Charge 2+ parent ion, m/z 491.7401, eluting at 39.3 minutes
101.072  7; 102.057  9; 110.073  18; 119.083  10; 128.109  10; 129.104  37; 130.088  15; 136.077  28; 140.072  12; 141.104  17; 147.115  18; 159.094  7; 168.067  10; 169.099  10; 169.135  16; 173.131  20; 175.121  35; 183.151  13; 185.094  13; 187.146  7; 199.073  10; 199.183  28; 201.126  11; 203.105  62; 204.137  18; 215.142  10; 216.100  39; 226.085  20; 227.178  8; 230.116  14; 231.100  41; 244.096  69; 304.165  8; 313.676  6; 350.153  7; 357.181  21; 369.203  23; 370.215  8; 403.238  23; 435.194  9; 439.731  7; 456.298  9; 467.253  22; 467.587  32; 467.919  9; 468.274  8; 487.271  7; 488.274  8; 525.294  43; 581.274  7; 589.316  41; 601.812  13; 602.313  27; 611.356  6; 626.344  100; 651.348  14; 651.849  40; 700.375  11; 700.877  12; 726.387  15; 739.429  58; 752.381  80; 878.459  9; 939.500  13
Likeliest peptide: TEYWVER
Match confidence: near certain
Precursor error: +10.2 ppm; Cleavages seen: 5 of 6; Order not shown by the fragments: T1-E2
What each peak is:
E immonium: 102.06
Y immonium: 136.08
W immonium: 159.09
y1: 175.12
a2: 203.11
b2: 231.10
y2: 304.17
y3: 403.24
y4: 589.32
y5: 752.38

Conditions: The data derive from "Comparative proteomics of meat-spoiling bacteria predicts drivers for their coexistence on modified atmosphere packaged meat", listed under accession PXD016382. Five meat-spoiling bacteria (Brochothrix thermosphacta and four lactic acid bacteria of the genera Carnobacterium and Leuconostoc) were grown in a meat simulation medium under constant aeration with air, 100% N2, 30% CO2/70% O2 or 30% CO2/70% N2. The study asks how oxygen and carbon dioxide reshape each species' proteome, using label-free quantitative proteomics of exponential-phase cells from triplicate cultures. The sample: material: bacterial cells; medium: meat simulation medium; time: exponential growth phase. Peptides were produced with trypsin as the protease. Which instrument and fragmentation? Q Exactive HF-X and HCD.